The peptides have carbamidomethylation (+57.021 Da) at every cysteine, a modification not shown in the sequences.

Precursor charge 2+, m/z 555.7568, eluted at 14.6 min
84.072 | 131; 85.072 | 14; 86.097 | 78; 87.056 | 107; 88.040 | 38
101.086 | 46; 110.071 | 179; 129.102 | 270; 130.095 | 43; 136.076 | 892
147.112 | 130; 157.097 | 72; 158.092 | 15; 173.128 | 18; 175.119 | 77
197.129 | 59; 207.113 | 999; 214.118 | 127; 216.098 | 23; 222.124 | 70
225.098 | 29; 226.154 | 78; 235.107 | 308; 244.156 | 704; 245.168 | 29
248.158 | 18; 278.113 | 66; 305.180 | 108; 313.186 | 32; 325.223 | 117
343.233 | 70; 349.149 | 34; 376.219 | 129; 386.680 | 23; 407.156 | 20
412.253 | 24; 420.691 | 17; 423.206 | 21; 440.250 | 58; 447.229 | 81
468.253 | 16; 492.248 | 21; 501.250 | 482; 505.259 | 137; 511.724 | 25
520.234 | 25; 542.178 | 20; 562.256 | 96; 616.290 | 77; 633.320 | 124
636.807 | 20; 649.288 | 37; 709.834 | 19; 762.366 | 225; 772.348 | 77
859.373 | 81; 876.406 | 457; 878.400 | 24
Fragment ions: 147.112 = y1+ +K | 248.158 = y2+ +T | 305.180 = y3+ +G | 376.219 = y4+ +A | 505.259 = y5+ +E | 633.320 = y6+ +Q | 762.366 = y7+ +E | 876.406 = y8+ +N | 520.234 = y9++ +Y | 235.107 = b2+ +AY | 349.149 = b3+ +N | 129.102 = y1-H2O+ | 616.290 = y6-NH3+ | 859.373 = y8-NH3+ | 511.724 = y9-NH3++ | 207.113 = a2+ | 278.113 = int YN | 407.156 = int YNE | 87.056 = imm N | 136.076 = imm Y
Candidate: AYNEQEAGTK (0.99)
Backbone bonds with an ion: 9 of 9; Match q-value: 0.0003; Order taken from the database: none

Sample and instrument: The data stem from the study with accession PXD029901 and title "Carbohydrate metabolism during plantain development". Species of origin: Musa AAB Group. Fruit pulp proteomes of two plantain banana cultivars were followed from bunch emergence to maturity to study starch and sugar synthesis and breakdown. Five plants per cultivar were sampled repeatedly, one fruit per plant, at successive weeks after bunch emergence (6 to 12 weeks analysed by proteomics), combined with metabolite quantification and flux modelling. Conditions of this sample: material: fruit pulp; extract: phenol extraction, ammonium acetate precipitation, tryptic digest. The protease here was trypsin. The instrument was Q Exactive.